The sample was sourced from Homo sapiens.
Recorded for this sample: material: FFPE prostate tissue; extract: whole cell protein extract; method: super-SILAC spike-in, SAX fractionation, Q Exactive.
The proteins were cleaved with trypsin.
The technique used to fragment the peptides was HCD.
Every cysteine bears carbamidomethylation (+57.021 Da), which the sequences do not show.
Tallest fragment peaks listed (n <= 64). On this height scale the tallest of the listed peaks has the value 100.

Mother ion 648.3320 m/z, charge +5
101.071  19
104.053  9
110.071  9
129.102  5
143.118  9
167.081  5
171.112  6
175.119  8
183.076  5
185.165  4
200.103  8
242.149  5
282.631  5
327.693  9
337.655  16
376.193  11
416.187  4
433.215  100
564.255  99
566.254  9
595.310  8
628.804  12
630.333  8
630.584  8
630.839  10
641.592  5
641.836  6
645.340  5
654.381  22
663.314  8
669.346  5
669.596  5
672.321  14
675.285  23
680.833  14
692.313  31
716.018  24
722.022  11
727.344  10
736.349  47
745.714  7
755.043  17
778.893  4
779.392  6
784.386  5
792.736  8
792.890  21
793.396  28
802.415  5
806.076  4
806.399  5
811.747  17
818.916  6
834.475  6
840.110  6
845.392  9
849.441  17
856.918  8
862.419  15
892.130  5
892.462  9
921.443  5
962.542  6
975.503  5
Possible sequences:
1. AQEHKREFTESQLQEGKHVIGLQMGSNR	high
Modifications: none
Bond coverage: 16 of 27
Protein match: Transgelin (TAGLN, Q01995)
Neutral mass: 3236.624 Da
Order taken from the database: A1-Q2, E3-E10, G16-H18, S26-N27
Annotation: y4 433.215, y5 564.255, b12(2+) 736.349, y6 692.313, b13(2+) isotope 793.396, y6-17 675.285, b13(2+) 792.890, Q immonium 101.071, b22(3+) 849.441, b19(3+) 755.043, b21(3+) 811.747, y6-18(2+) 337.655, y8 862.419, b11(2+) 672.321, b10(2+) 628.804, b18(3+) 722.022, y3 376.193, b12-18(2+) 727.344, internal-IG-28 143.118, M immonium 104.053, y8-17 845.392, H immonium 110.071, b23(3+) isotope 892.462, b20(3+) 792.736, b14(2+) 856.918, b2 200.103, y1 175.119, b11-18(2+) 663.314, internal-IG 171.112, y15-17(2+) 818.916, b15(2+) 921.443, internal-QL 242.149, y5(2+) 282.631, y9 975.503, b2-17 183.076, b23(3+) 892.130, y4-17 416.187